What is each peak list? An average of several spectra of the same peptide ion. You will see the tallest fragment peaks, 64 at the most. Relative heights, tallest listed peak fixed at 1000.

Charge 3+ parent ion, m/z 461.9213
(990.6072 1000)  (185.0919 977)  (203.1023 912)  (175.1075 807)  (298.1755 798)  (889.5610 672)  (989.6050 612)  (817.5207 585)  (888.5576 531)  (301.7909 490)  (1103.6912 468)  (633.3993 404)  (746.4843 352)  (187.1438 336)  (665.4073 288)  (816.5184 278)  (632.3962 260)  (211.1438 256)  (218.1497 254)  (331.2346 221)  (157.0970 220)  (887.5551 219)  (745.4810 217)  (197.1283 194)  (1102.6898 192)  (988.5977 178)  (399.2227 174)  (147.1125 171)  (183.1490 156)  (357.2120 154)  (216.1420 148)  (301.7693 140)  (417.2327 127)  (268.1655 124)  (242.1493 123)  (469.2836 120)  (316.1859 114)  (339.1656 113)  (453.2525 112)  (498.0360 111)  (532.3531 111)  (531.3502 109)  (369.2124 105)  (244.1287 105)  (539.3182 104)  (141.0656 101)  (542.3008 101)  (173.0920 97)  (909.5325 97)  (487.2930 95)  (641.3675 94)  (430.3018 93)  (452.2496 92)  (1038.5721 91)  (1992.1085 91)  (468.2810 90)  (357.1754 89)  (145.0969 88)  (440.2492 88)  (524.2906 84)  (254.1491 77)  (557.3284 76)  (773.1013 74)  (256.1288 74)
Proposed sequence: TTLT[Phospho]AAITTVLAK - 60%; else TT[Phospho]LTAAITTVLAK - 20%; else T[Phospho]TLTAAITTVLAK - 15%
Same sequence; the site is what is uncertain.
Fragment annotation, assuming the first: 147.1125 y1 | 218.1497 y2 | 331.2346 y3 | 430.3018 y4 | 531.3502 y5 | 632.3962 y6 | 745.4810 y7 | 816.5184 y8 | 887.5551 y9 | 203.1023 b2 | 316.1859 b3 | 185.0919 b2-H2O | 298.1755 b3-H2O | 399.2227 b4-H3PO4 | 175.1075 a2 | 357.2120 int(AAIT)

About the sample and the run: Material from Escherichia coli was analysed. MS2 fragmentation method: HCD.